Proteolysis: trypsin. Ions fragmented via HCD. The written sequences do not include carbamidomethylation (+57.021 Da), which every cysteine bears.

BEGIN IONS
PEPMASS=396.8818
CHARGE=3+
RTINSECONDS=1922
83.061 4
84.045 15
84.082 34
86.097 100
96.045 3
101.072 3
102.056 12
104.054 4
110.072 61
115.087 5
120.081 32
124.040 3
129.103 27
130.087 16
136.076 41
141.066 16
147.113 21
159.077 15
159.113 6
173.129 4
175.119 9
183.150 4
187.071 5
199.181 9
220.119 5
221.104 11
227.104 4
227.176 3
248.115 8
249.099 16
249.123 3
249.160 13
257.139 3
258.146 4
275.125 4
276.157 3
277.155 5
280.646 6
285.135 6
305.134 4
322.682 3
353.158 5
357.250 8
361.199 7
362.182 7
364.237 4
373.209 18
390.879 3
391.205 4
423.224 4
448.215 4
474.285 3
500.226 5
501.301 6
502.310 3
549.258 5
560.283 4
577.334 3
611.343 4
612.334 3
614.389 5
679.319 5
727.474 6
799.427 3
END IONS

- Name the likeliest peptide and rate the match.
  QHLIHHFEK [99%]

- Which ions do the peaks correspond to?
  147.113 y1; 276.157 y2; 423.224 y3; 560.283 y4; 280.646 y4^2; 129.103 y1-H2O; 130.087 y1-NH3; 258.146 y2-H2O; 248.115 b2-H2O; 249.099 b2-NH3; 361.199 b3-H2O; 362.182 b3-NH3; 474.285 b4-H2O; 611.343 b5-H2O; 101.072 a1; 390.879 precursor-H2O^3; 391.205 precursor-NH3^3; 199.181 LI-CO internal; 227.176 LI internal; 257.139 HF-CO internal; 275.125 HH internal; 285.135 HF internal; 364.237 HLI internal; 84.045 imm E-H2O; 84.082 imm K-NH3; 86.097 imm L/I; 102.056 imm E; 110.072 imm H; 120.081 imm F

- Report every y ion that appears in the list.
  y1, y2, y3 and y4.

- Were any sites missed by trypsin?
  Zero missed sites.